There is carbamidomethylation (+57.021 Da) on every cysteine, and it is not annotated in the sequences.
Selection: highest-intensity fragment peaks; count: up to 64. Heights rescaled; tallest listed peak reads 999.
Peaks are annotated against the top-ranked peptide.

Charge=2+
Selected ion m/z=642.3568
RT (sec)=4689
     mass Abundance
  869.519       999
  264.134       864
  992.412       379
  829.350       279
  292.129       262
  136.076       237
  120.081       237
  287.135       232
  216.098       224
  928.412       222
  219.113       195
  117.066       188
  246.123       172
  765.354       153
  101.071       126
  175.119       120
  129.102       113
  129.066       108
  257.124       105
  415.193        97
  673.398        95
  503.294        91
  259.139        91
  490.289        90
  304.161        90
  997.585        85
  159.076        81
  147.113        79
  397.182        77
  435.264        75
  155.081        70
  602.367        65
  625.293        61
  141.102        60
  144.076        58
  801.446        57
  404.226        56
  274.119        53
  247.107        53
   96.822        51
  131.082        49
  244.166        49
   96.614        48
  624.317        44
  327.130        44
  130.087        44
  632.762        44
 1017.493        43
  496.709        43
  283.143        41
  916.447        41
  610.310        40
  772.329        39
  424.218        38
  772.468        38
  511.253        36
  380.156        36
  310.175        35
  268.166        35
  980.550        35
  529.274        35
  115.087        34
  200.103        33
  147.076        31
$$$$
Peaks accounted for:
y1 +R 175.119
y3 +TQ 404.226
y4 +V 503.294
y5 +V 602.367
y6 +A 673.398
y7 +V 772.468
y8 +P 869.519
y8²⁺ 435.264
y9 +Q 997.585
b2 +SA 159.076
b3 +G 216.098
b4 +A 287.135
b5 +Q 415.193
y9-NH3 980.550
y9-H2O²⁺ 490.289
b5-H2O 397.182
a2 131.082
a4 259.139
internal-AGA 200.103
internal-GAQ 257.124
internal-PVA 268.166
immonium Q 101.071
Candidates:
  SAGAQPVAVVTQR (confidence 99%)
Modifications: none | Precursor error: -0.2 ppm | Share of listed intensity explained: 38% | Bond coverage: 10 of 12 | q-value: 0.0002 | Observed mass: 1282.699 Da

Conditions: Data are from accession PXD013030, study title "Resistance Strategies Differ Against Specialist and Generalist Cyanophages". The protease here was trypsin. Fragmentation was carried out by HCD, with Q Exactive as the instrument.